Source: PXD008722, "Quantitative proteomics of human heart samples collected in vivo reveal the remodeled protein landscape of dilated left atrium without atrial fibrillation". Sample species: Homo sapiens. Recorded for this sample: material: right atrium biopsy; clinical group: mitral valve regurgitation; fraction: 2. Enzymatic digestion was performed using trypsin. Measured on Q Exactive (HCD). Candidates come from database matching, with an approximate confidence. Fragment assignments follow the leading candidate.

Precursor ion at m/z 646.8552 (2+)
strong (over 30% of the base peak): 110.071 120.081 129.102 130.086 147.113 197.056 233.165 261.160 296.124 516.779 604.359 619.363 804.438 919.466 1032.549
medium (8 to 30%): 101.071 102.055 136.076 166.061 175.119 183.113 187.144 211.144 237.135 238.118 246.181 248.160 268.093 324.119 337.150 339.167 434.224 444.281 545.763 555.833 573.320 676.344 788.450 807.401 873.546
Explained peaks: 120.081: immonium F | 129.102: y1-H2O | 130.086: y1-NH3 | 147.113: y1 | 233.165: a2 | 246.181: y2 | 261.160: b2 | 516.779: y9(2+) | 573.320: y10(2+) | 676.344: y6 | 804.438: y7 | 919.466: y8 | 1032.549: y9
Sequence: FLIDKNGC(cam)VVK
Chance of being right: 99%
PTMs: carbamidomethylation on C8; Error: +0.0 ppm; Bond coverage: 7 of 10; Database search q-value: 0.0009; Species: Homo sapiens; Precursor neutral mass: 1291.696 Da; Residues the ladder does not order: N6-V9